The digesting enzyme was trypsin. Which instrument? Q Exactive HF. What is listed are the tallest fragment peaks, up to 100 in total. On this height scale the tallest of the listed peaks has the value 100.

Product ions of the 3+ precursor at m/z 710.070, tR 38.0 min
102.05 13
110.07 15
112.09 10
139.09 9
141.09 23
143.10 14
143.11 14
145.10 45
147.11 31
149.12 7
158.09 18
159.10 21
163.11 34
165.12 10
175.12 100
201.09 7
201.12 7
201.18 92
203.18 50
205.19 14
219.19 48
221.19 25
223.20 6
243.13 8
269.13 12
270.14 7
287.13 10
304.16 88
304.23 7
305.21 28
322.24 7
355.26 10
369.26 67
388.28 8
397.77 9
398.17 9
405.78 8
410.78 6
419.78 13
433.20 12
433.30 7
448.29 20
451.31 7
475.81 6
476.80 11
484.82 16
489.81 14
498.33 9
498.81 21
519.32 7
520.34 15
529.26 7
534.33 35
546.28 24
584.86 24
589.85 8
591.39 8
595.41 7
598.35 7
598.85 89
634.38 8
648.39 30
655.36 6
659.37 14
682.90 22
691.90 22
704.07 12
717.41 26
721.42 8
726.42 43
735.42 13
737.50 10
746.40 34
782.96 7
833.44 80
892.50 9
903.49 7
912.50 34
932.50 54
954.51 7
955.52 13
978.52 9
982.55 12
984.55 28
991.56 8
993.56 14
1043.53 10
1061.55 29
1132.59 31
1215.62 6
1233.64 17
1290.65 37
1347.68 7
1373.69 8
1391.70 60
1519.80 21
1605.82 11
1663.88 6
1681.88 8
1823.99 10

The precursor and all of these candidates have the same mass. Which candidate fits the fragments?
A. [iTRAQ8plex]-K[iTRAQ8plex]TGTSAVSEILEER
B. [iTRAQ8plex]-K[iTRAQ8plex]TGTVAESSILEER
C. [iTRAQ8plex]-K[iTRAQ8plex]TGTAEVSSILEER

(C)
The number of matched b and y ions is 15 for A, 19 for B and 23 for C.

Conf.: 99%
Annotated peaks: 102.05 = E immonium, 112.09 = R-NH3 immonium, 158.09 = y1-NH3, 175.12 = y1, 201.09 = int(AE), 201.12 = int(SI), 243.13 = int(LE), 287.13 = y2-NH3, 304.16 = y2, 369.26 = b1(2+), 410.78 = b2-H2O(2+), 419.78 = b2(2+), 433.20 = y3, 448.29 = b3(2+), 489.81 = b4-H2O(2+), 498.81 = b4(2+), 529.26 = y4-NH3, 534.33 = b5(2+), 546.28 = y4, 589.85 = b6-H2O(2+), 598.85 = b6(2+), 648.39 = b7(2+), 659.37 = y5, 682.90 = b8-H2O(2+), 691.90 = b8(2+), 704.07 = precursor-H2O(3+), 726.42 = b9-H2O(2+), 735.42 = b9(2+), 737.50 = b1, 746.40 = y6, 782.96 = b10-H2O(2+), 833.44 = y7, 932.50 = y8, 1043.53 = y9-H2O, 1061.55 = y9, 1132.59 = y10, 1215.62 = y11-H2O, 1233.64 = y11, 1290.65 = y12, 1373.69 = y13-H2O, 1391.70 = y13